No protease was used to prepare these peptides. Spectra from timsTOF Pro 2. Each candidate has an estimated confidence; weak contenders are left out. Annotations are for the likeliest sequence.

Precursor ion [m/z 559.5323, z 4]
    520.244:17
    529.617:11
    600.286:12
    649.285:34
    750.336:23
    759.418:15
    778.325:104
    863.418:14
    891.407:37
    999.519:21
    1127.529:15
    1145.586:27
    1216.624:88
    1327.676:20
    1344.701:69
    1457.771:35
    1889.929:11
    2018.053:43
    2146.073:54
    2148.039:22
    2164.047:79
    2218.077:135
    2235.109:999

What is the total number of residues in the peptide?
It contains 18 residues.

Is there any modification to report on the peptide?
Negative.

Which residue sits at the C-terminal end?
That is alanine (A).

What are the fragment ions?
2235.109: prec
778.325: b6
1216.624: y10
1344.701: y11
2146.073: b17
2018.053: b16
891.407: b7
1457.771: y12
649.285: b5
1145.586: y9
750.336: a6
2148.039: y17
999.519: y8-NH3
1327.676: y11-NH3
520.244: b4
759.418: y6
1127.529: y9-H2O
863.418: a7
600.286: y10-NH3++
1889.929: b15
529.617: y13+++

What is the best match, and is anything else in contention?
SRFEEEIKAEQEERKKQA, 99%

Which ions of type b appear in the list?
b4, b5, b6, b7, b15, b16 and b17.

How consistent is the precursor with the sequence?
Calc. m/z 559.5396, error -13.0 ppm.

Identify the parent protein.
EF-hand domain-containing protein D2 (Efhd2, Q4FZY0), residues 204 to 221.

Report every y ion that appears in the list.
y6, y9, y10, y11, y12, y13 and y17.